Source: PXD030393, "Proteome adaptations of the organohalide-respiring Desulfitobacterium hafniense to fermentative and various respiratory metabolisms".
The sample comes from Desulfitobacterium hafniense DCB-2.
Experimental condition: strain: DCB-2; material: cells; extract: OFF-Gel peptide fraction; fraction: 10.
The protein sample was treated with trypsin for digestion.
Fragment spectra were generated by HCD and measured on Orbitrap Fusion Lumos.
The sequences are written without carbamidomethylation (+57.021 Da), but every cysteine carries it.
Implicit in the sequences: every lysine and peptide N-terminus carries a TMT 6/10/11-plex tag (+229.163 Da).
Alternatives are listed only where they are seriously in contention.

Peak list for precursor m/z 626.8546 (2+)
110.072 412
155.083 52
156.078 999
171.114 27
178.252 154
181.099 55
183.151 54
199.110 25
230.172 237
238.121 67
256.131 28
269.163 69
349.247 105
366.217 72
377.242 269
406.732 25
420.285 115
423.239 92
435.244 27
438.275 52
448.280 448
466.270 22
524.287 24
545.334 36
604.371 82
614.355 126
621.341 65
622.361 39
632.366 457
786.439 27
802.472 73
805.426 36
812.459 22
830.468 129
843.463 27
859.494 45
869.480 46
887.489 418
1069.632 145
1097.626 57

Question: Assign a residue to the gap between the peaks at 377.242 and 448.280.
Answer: The peaks are 71.038 apart, matching alanine (A) with residue mass 71.037.

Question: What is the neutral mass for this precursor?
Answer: It comes to 1251.695 Da, via (m/z − 1.00728) × 2.

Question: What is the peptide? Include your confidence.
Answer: FAPSPTGPLH
ID confidence: 99%

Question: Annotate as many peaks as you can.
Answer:
156.078,y1 +H
269.163,y2 +L
366.217,y3 +P
423.239,y4 +G
524.287,y5 +T
621.341,y6 +P
805.426,y8 +PS
377.242,b1 +F
448.280,b2 +A
545.334,b3 +P
632.366,b4 +S
830.468,b6 +PT
887.489,b7 +G
1097.626,b9 +PL
614.355,b4-H2O
812.459,b6-H2O
869.480,b7-H2O
349.247,a1
420.285,a2
604.371,a4
802.472,a6
859.494,a7
1069.632,a9
155.083,int GP
171.114,int PT-CO
181.099,int PT-H2O
199.110,int PT
238.121,int APS-H2O
256.131,int APS
466.270,int PTGPL
110.072,imm. H
230.172,intact tag

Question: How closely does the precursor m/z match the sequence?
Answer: The calculated m/z is 626.8480, so the error is +10.5 ppm.

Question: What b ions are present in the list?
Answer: b1, b2, b3, b4, b6, b7 and b9.

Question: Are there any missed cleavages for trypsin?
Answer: No missed cleavages.

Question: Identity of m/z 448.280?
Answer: Ion: b2. m/z: 448.280. Corresponds to the first 2 residues (FA), charge 1+.